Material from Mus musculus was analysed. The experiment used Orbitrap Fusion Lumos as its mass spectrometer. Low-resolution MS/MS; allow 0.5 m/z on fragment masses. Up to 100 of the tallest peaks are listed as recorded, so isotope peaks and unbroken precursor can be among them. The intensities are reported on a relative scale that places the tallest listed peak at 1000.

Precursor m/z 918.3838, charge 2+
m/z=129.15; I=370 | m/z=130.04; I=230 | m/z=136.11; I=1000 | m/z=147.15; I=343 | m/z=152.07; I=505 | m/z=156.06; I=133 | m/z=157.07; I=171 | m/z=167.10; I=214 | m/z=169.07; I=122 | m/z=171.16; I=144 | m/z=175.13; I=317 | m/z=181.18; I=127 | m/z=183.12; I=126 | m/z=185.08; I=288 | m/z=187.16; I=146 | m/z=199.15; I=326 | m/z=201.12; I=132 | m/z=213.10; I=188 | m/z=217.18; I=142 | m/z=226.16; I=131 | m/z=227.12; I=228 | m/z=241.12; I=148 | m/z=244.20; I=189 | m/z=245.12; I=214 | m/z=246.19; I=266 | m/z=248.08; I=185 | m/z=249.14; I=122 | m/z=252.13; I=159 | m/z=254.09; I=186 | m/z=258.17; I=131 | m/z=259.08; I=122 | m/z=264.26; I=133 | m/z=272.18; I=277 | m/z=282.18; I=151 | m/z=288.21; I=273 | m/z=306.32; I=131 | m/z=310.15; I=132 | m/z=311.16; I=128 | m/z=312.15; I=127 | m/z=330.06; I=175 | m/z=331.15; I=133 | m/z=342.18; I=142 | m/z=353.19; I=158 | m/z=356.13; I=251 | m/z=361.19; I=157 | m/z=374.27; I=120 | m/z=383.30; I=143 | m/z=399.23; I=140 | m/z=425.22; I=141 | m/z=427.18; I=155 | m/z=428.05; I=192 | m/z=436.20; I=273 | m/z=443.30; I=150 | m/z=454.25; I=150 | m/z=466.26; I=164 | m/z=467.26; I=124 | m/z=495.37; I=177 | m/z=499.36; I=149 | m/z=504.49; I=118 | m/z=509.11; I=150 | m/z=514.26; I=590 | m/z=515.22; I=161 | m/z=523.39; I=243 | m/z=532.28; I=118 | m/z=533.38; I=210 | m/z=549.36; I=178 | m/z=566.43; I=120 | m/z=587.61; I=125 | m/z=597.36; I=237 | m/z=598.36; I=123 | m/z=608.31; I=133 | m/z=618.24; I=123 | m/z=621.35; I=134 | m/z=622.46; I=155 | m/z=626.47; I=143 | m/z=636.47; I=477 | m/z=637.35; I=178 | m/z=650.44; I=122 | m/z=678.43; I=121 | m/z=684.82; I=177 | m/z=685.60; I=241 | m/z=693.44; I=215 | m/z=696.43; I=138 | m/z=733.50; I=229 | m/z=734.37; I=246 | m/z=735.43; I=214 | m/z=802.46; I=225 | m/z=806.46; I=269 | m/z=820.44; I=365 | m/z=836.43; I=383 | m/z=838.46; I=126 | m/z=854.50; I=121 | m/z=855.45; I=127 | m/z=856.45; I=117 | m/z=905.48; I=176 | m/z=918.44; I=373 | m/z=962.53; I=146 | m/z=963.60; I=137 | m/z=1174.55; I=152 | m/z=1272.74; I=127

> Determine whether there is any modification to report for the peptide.
Affirmative: phosphorylation on S9 and phosphorylation on T13.

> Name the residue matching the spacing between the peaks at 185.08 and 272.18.
That is a gap of 87.10, so it matches serine (S) (residue mass 87.03).

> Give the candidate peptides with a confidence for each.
{"SPSPPPDGS(ph)PAAT(ph)PEIR": 0.99}

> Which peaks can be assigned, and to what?
157.07 = a2 or y1-H2O; 167.10 = b2-H2O; 175.13 = y1; 185.08 = b2; 244.20 = a3; 254.09 = b3-H2O; 272.18 = b3; 288.21 = y2; 399.23 = y3-H2O; 466.26 = b5; 514.26 = y4; 515.22 = y4+i; 597.36 = y5-H3PO4; 598.36 = y5-H3PO4+i; 836.43 = y8-H3PO4

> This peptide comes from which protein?
Myc box-dependent-interacting protein 1 (Bin1, O08539), residues 296 to 312.

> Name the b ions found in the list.
b2, b3 and b5.

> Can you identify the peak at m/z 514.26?
The ion y4 gives the peak at m/z 514.26; it corresponds to the last 4 residues (PEIR), charge 1+.